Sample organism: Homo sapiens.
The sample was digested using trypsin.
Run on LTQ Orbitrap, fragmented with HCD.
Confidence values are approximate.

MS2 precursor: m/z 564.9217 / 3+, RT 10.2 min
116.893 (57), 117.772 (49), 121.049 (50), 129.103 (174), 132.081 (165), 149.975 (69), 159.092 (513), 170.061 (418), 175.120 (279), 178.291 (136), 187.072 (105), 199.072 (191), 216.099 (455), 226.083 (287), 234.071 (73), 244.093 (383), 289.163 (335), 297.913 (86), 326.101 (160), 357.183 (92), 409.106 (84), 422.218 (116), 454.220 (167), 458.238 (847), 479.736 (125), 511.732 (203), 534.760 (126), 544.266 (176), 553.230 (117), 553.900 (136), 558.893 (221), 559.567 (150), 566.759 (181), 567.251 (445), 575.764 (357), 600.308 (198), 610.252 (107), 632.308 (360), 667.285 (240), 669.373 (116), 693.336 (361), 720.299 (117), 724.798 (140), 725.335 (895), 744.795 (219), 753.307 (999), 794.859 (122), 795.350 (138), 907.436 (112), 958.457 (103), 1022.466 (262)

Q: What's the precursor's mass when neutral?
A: 1691.743 Da, which is the difference m/z − 1.00728 multiplied by 3.

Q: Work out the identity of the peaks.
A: 175.120: y1 +R; 458.238: y4 +PAD; 907.436: y8; 454.220: y8^2; 1022.466: y9 +D; 511.732: y9^2; 575.764: y10^2 +Q; 632.308: y11^2 +I; 725.335: y13^2 +GE; 244.093: b2 +NE; 669.373: y6-64; 958.457: y9-64; 479.736: y9-64^2; 566.759: y10-18^2; 567.251: y10-17^2; 600.308: y11-64^2; 693.336: y13-64^2; 226.083: b2-18; 216.099: a2; 187.072: int(EG)

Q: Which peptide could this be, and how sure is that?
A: NEGEIQDSSM(ox)KPADR
Assignment confidence: almost certain, 99%

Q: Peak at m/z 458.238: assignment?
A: Ion y4 is the peak at m/z 458.238: the last 4 residues (PADR), charge 1+.

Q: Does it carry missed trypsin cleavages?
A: There are none.